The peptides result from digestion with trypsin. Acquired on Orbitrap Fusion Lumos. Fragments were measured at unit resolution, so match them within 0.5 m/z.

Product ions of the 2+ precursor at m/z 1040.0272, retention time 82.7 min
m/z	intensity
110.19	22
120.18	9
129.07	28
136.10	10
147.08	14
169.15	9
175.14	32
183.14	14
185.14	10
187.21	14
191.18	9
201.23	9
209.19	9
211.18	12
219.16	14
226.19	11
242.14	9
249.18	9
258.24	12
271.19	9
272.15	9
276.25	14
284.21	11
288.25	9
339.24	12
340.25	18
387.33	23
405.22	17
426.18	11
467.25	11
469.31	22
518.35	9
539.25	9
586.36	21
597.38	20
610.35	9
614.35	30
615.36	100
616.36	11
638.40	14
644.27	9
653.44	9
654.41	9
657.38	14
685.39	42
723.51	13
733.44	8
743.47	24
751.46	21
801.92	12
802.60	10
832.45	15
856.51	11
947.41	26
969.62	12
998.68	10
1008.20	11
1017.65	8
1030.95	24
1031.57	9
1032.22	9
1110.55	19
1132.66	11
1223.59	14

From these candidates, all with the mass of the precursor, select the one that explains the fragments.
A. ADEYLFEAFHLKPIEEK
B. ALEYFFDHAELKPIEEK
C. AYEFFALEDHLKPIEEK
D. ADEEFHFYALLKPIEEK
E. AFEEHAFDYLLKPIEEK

Best fit: E
Tally of matched b and y ions: 10 for A, 12 for B, 8 for C, 12 for D and 18 for E.

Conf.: confident
Fragment ions: immonium H at 110.19 | immonium F at 120.18 | y1-H2O+ at 129.07 | immonium Y at 136.10 | y1+ at 147.08 | a2+ at 191.18 | b2-H2O+ at 201.23 | b2+ at 219.16 | y2-H2O+ at 258.24 | y2+ at 276.25 | y3+ at 405.22 | y4+ at 518.35 | a5+ at 586.36 | y5-H2O+ at 597.38 | b5+ at 614.35 | y5+ at 615.36 | y5+ 13C at 616.36 | a6+ at 657.38 | b6+ at 685.39 | y6+ at 743.47 | b7+ at 832.45 | y7+ at 856.51 | b8+ at 947.41 | y8+ at 969.62 | precursor-H2O++ at 1030.95 | b9+ at 1110.55 | y9+ at 1132.66 | b10+ at 1223.59